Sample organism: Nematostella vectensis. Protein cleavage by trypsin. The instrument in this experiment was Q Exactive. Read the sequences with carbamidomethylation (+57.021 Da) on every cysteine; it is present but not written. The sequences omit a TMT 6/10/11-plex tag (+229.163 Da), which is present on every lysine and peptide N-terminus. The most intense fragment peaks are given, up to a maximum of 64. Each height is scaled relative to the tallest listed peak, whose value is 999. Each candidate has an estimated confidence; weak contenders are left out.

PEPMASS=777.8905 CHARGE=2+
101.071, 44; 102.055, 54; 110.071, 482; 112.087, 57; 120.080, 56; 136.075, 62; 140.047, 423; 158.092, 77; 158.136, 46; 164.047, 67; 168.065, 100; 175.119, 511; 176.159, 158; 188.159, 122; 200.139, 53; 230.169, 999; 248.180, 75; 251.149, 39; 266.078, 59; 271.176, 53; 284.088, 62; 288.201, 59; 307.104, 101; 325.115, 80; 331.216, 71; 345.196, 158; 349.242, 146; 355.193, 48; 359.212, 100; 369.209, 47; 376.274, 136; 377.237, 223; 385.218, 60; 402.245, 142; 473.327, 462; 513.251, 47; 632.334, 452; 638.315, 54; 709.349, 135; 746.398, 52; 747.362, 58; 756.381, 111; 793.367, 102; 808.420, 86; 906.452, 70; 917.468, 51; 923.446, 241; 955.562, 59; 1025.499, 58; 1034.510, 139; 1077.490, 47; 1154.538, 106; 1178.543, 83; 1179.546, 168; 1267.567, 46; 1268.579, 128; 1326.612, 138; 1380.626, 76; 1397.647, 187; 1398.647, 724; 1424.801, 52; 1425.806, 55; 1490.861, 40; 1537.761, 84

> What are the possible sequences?
FTCAVDTENIR 99%

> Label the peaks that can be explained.
175.119 = y1 +R; 288.201 = y2 +I; 402.245 = y3 +N; 632.334 = y5 +TE; 747.362 = y6 +D; 917.468 = y8 +AV; 1077.490 = y9 +C; 1178.543 = y10 +T; 377.237 = b1 +F; 638.315 = b3 +TC; 709.349 = b4 +A; 808.420 = b5 +V; 923.446 = b6 +D; 1267.567 = b9 +TEN; 158.092 = y1-NH3; 271.176 = y2-NH3; 385.218 = y3-NH3; 349.242 = a1; 102.055 = immonium E; 112.087 = immonium R-NH3; 120.080 = immonium F; 230.169 = tag ion

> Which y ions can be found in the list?
y1, y2, y3, y5, y6, y8, y9 and y10.

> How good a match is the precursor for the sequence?
Theoretical m/z 777.8928; mass error -3.0 ppm.